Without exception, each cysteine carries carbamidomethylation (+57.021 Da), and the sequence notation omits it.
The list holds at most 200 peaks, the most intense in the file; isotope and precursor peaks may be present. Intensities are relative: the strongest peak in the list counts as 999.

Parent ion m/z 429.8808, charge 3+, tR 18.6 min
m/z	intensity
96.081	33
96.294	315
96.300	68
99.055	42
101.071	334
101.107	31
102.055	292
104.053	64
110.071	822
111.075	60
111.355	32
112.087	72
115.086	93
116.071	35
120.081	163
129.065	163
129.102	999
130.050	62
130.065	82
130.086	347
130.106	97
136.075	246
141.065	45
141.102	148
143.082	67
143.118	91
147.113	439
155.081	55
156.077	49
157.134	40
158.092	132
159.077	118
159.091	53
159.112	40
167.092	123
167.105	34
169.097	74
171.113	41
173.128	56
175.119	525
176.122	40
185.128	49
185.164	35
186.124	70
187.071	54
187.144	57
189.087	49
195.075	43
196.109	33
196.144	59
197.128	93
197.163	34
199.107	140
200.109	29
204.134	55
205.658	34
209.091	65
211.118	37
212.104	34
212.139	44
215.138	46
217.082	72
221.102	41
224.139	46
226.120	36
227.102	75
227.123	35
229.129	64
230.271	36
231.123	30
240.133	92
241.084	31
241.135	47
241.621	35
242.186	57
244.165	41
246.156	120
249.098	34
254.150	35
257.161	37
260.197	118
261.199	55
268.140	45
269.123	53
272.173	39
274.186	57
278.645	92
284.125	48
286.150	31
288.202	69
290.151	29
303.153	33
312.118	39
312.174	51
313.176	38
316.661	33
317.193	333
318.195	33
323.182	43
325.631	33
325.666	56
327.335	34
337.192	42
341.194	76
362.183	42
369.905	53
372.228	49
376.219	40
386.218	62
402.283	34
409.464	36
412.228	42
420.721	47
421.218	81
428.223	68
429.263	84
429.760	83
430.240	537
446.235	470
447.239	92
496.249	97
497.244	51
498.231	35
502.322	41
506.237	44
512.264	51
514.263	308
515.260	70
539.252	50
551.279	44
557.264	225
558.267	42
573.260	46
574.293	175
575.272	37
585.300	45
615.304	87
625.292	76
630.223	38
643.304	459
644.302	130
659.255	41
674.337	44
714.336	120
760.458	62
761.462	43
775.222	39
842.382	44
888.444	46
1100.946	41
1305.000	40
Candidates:
1. ERLDEAQEAAR: very strong
Formula: C51H86N18O21
Monoisotopic mass: 1286.6215 Da
Matched intensity: 31%
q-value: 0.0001
Protein's organism: Escherichia coli
Observed mass: 1286.621 Da
Residues whose order the peaks leave open: E1-R2, L3-D4
Explained peaks: immonium Q 101.071 | a1 102.055 | immonium R-NH3 112.087 | y1-NH3 158.092 | y1 175.119 | y1 isotope 176.122 | y2-NH3 229.129 | y2 246.156 | b2-H2O 268.140 | b2-NH3 269.123 | y5-H2O²⁺ 278.645 | b2 286.150 | y3 317.193 | y3 isotope 318.195 | y4-H2O 428.223 | y4 446.235 | y4 isotope 447.239 | b4-H2O 496.249 | b4 514.263 | b10²⁺ 557.264 | y5 574.293 | a5 615.304 | b5-H2O 625.292 | b5 643.304 | b5 isotope 644.302 | b6 714.336

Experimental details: The biological material was derived from Escherichia coli. Digestion was done with trypsin. The fragmentation method was HCD, and the measurements were made on Q Exactive.